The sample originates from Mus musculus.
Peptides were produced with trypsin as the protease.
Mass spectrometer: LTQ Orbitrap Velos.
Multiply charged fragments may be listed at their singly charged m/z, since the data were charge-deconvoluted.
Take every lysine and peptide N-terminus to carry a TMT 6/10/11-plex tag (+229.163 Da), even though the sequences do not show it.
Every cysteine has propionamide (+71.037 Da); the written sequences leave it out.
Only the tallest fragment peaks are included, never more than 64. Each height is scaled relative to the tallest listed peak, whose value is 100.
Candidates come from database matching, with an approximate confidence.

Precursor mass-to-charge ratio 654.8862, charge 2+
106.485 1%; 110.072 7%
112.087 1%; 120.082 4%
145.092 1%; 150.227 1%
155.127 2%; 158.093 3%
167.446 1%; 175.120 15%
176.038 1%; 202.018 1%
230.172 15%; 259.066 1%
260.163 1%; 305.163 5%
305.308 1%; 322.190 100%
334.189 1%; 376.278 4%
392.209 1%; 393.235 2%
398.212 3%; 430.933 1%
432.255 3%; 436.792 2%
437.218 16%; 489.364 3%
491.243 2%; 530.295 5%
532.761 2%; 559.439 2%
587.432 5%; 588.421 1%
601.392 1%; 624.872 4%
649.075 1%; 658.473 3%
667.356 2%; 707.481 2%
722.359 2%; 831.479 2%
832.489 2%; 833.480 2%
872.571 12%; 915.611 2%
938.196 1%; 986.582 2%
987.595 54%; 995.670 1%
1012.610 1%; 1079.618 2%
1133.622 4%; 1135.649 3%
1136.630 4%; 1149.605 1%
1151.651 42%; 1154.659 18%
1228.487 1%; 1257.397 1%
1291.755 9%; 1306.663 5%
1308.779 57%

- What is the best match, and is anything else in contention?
  1) KAVDDFR (0.90)

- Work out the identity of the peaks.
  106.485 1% [?]; 110.072 7% [?]
112.087 1% [imm R-NH3]; 120.082 4% [imm F]
145.092 1% [?]; 150.227 1% [?]
155.127 2% [?]; 158.093 3% [y1-NH3+]
167.446 1% [?]; 175.120 15% [y1+]
176.038 1% [?]; 202.018 1% [?]
230.172 15% [cleaved tag]; 259.066 1% [?]
260.163 1% [?]; 305.163 5% [y2-NH3+]
305.308 1% [?]; 322.190 100% [y2+]
334.189 1% [?]; 376.278 4% [?]
392.209 1% [?]; 393.235 2% [?]
398.212 3% [?]; 430.933 1% [?]
432.255 3% [?]; 436.792 2% [b4++]
437.218 16% [y3+]; 489.364 3% [?]
491.243 2% [?]; 530.295 5% [?]
532.761 2% [?]; 559.439 2% [a1+]
587.432 5% [b1+]; 588.421 1% [?]
601.392 1% [?]; 624.872 4% [?]
649.075 1% [?]; 658.473 3% [b2+]
667.356 2% [?]; 707.481 2% [?]
722.359 2% [y6+]; 831.479 2% [?]
832.489 2% [?]; 833.480 2% [?]
872.571 12% [b4+]; 915.611 2% [?]
938.196 1% [?]; 986.582 2% [?]
987.595 54% [b5+]; 995.670 1% [?]
1012.610 1% [?]; 1079.618 2% [?]
1133.622 4% [?]; 1135.649 3% [?]
1136.630 4% [?]; 1149.605 1% [?]
1151.651 42% [?]; 1154.659 18% [?]
1228.487 1% [?]; 1257.397 1% [?]
1291.755 9% [?]; 1306.663 5% [?]
1308.779 57% [precursor+]

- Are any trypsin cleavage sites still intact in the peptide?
  The chain stayed uncut after K1, which makes 1.

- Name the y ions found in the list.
  y1, y2, y3 and y6.

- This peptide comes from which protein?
  V-type proton ATPase subunit C 1 (Atp6v1c1, Q9Z1G3), residues 232 to 238.